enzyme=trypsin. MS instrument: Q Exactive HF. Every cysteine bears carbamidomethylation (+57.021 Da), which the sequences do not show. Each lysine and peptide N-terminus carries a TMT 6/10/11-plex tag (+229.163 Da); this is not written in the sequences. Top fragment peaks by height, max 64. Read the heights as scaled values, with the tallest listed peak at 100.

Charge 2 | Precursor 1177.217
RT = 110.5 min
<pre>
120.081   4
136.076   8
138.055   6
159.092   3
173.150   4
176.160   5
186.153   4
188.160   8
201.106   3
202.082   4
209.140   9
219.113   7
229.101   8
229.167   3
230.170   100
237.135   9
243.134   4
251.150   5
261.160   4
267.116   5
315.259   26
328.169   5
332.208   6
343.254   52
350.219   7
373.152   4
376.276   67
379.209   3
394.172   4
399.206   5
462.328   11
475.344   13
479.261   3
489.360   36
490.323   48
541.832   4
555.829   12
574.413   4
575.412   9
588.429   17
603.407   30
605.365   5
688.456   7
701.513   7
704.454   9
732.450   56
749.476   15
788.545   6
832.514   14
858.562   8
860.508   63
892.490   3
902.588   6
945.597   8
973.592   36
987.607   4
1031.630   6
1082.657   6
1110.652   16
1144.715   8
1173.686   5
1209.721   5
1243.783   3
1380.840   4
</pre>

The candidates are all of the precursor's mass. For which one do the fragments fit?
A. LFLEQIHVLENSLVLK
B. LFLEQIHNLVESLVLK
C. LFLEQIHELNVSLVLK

A fits best. Count the b and y ions that match: 19 for A, 14 for B and 14 for C.

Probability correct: 99%
Ions assigned: F immonium = 120.081, internal NS = 202.082, internal HV-CO = 209.140, whole tag = 230.170, internal HV = 237.135, internal LE = 243.134, internal IH = 251.150, internal FL = 261.160, a1 = 315.259, b1 = 343.254, internal IHV = 350.219, y1 = 376.276, internal QIH = 379.209, a2 = 462.328, internal HVLE = 479.261, y2 = 489.360, b2 = 490.323, a3 = 575.412, y3 = 588.429, b3 = 603.407, b8++ = 605.365, y4 = 701.513, a4 = 704.454, b4 = 732.450, y5 = 788.545, a5 = 832.514, b5 = 860.508, y6 = 902.588, a6 = 945.597, b6 = 973.592, y7 = 1031.630, a7 = 1082.657, b7 = 1110.652, y8 = 1144.715, b8 = 1209.721, y9 = 1243.783, y10 = 1380.840